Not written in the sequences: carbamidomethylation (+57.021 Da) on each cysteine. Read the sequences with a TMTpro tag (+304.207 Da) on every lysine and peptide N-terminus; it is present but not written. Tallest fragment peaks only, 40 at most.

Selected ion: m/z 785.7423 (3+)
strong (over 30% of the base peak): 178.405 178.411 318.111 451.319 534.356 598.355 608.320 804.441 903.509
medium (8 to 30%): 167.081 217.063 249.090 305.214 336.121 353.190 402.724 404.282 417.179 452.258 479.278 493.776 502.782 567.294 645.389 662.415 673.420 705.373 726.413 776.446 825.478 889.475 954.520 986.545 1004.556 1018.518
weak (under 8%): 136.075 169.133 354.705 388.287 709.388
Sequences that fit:
#1 SSEPVVTM[Oxidation]SVEYQM[Oxidation]K	99%
Modified residues: oxidation on M8 and oxidation on M14
Molecular formula: C89[13C]14H169N19[15N]4O34S2
Calculated monoisotopic mass: 2354.1995 Da
Mass error: +2.4 ppm
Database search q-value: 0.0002
Protein match: Protein SON (SON, P18583)
Position in protein: 259-273
Protein's organism: Homo sapiens
Neutral mass: 2354.205 Da
Residues the ladder does not order: S1-S2, M8-V10
Matched peaks: 451.319 is y1, 598.355 is y2, 726.413 is y3, 889.475 is y4, 1018.518 is y5, 479.278 is b2, 608.320 is b3, 705.373 is b4, 804.441 is b5, 903.509 is b6, 1004.556 is b7, 534.356 is y2-CH4SO, 662.415 is y3-CH4SO, 709.388 is y3-NH3, 825.478 is y4-CH4SO, 954.520 is y5-CH4SO, 986.545 is b7-H2O, 776.446 is a5, 249.090 is internal TM[Oxidation], 318.111 is internal TM[Oxidation]S-H2O, 336.121 is internal TM[Oxidation]S, 136.075 is imm. Y, 305.214 is whole tag

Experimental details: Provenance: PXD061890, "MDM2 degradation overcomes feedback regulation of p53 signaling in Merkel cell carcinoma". Sampled organism(s): Homo sapiens. Protein digestion was performed with trypsin. Run on Orbitrap Fusion Lumos, fragmented with HCD.